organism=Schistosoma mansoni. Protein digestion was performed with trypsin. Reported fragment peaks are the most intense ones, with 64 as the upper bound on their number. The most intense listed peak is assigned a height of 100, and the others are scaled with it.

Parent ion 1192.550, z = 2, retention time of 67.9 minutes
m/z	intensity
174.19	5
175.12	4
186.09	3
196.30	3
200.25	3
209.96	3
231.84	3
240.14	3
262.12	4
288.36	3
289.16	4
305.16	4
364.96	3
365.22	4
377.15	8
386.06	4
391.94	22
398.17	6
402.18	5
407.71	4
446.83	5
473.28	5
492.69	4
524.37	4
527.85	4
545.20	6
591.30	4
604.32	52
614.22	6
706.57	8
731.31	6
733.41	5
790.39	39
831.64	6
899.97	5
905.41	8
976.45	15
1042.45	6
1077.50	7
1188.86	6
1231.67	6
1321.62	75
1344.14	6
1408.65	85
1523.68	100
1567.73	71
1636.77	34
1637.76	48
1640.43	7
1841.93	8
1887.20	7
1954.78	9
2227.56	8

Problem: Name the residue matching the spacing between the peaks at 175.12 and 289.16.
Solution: Gap of 114.04 observed, consistent with residue mass 114.04 for asparagine (N).

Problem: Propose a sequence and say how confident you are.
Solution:
- GGAFNDSVIDSPFTADADMAINR 0.99

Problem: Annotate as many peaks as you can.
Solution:
1523.68: y14
1408.65: b14
1321.62: y12
604.32: y5
790.39: y7
1636.77: y15
976.45: b10
377.15: int(FND)
905.41: y8
1077.50: y10
545.20: b6-NH3
731.31: b8-NH3
473.28: y4
175.12: y1
289.16: y2
262.12: int(FN)
186.09: b3